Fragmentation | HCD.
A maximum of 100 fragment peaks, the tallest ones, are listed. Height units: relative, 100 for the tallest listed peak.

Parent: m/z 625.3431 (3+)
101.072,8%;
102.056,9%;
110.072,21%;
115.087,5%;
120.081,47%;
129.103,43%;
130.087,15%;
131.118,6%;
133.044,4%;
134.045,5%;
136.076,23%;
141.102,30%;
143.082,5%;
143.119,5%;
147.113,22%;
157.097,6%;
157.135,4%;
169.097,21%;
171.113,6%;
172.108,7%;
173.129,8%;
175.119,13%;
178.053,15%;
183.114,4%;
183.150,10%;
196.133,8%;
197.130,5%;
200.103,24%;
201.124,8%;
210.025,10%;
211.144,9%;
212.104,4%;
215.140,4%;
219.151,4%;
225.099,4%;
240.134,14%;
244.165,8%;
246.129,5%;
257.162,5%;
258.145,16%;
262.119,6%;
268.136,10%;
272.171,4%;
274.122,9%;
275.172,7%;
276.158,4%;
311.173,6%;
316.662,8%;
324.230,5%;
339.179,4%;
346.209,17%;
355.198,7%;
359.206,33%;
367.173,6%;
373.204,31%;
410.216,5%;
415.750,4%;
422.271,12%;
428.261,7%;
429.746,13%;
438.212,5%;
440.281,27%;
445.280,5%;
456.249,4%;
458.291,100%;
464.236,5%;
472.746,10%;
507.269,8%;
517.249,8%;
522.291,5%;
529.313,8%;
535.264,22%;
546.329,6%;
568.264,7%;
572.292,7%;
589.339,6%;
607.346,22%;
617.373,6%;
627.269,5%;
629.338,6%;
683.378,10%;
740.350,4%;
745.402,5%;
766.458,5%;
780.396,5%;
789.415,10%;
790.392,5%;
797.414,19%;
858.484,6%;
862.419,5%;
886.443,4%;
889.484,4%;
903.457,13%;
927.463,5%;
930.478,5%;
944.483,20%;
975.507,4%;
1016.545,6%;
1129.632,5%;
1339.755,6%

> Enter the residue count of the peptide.
It contains 19 residues.

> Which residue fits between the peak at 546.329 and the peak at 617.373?
The peaks are 71.044 apart, matching alanine (A) with residue mass 71.037.

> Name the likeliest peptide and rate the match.
  PAAASHPLLLNGDATVAQK - confident

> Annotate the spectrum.
y1+ 147.113, y2+ 275.172, y3+ 346.209, y4+ 445.280, y5+ 546.329, y6+ 617.373, y8+ 789.415, y9+ 903.457, y10+ 1016.545, y11+ 1129.632, y13+ 1339.755, b2+ 169.097, b3+ 240.134, b4+ 311.173, b6+ 535.264, b6++ 268.136, b7++ 316.662, b8+ 745.402, b8++ 373.204, b9+ 858.484, b9++ 429.746, b13++ 629.338, y1-H2O+ 129.103, y1-NH3+ 130.087, y2-H2O+ 257.162, y2-NH3+ 258.145, b6-H2O+ 517.249, a2+ 141.102, a6+ 507.269, int(PLL) 324.230, int(AASH) 367.173, imm(Q) 101.072, imm(H) 110.072

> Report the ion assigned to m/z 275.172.
The identity of the m/z 275.172 peak is y2+: the last 2 residues (QK), charge 1+.

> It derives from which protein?
Interferon-induced GTP-binding protein Mx1 (MX1, P20591), residues 13 to 31.

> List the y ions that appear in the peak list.
y1, y2, y3, y4, y5, y6, y8, y9, y10, y11 and y13.

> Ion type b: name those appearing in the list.
b2, b3, b4, b6, b7, b8, b9 and b13.